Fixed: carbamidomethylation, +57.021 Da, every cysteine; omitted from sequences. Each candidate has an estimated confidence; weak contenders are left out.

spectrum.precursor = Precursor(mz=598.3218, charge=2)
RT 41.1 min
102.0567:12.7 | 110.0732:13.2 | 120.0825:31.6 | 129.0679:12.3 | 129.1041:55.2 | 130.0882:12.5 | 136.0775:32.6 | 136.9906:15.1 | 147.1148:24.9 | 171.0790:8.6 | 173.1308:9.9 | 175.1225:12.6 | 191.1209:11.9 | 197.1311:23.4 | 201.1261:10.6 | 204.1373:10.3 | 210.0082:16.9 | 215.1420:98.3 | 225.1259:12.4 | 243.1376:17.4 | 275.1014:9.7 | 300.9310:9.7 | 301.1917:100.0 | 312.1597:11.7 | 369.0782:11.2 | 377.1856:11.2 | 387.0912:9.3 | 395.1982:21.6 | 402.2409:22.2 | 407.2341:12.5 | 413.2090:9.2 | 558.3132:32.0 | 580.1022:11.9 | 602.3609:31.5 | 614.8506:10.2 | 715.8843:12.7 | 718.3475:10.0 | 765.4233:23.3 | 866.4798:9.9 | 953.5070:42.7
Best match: EISTYSLTPGK 99%
Chemical formula: C53H86N12O19
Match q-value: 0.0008
Organism: Carnobacterium maltaromaticum
Observed mass: 1194.629 Da
Residues the ladder does not order: E1-I2, S6-L7
Peak identities: 102.0567 is a1 | 129.1041 is y1-H2O | 130.0882 is y1-NH3 | 136.0775 is Y immonium | 147.1148 is y1 | 173.1308 is int. IS-CO | 201.1261 is int. IS | 204.1373 is y2 | 215.1420 is a2 | 225.1259 is b2-H2O | 243.1376 is b2 | 301.1917 is y3 | 312.1597 is b3-H2O | 402.2409 is y4 | 413.2090 is b4-H2O | 602.3609 is y6 | 765.4233 is y7 | 866.4798 is y8 | 953.5070 is y9

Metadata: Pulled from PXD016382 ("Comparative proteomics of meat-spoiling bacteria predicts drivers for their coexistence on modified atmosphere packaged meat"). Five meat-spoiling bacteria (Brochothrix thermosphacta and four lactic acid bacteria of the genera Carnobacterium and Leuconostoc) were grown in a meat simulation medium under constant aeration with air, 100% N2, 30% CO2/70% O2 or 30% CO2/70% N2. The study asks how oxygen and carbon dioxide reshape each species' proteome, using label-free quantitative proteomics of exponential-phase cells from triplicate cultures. The peptides come from proteins digested with trypsin. Instrument: Q Exactive HF-X, HCD.